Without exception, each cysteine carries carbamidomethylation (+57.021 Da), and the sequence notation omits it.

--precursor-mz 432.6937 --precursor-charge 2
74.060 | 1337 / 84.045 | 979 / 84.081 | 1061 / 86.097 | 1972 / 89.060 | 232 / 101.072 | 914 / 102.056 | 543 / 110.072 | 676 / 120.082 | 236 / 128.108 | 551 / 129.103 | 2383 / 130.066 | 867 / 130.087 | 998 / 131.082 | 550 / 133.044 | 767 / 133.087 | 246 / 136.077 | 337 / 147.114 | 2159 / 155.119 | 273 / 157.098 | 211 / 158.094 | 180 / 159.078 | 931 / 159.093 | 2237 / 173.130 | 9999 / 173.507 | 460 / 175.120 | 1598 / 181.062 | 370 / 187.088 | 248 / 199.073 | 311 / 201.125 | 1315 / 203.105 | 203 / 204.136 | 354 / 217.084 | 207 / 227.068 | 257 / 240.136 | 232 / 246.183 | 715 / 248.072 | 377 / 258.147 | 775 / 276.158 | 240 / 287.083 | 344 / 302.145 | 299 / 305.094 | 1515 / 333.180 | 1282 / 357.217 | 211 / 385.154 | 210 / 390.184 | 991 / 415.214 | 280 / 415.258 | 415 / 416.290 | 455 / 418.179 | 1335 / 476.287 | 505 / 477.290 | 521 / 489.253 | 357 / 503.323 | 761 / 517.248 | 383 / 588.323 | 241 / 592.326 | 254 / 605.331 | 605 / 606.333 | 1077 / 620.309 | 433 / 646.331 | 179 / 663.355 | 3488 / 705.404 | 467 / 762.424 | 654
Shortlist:
1. EDWTGEK	very likely
Modified residues: none | Formula: C37H53N9O15 | Monoisotopic mass: 863.3661 Da | Intensity explained: 27% | Backbone bonds with an ion: 4 of 6 | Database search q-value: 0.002 | Source protein: Vacuolar transporter chaperone complex subunit 4 (VTC4, P47075) | Residues: 285-291 | Measured neutral mass: 863.373 Da | Order taken from the database: E1-D2, W3-T4
Fragment assignments: 74.060: imm(T), 84.045: imm(E-H2O), 84.081: imm(K-NH3), 102.056: a1, 129.103: y1-H2O, 130.087: y1-NH3, 147.114: y1, 159.093: imm(W), 217.084: a2, 227.068: b2-H2O, 258.147: y2-H2O, 276.158: y2, 302.145: y5-NH3^2, 333.180: y3, 620.309: y5

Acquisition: Source species: Saccharomyces cerevisiae. Conditions of this sample: method: nano C18 LC, Orbitrap Fusion DDA, label-free. The proteins were cleaved with trypsin. Fragmentation | HCD.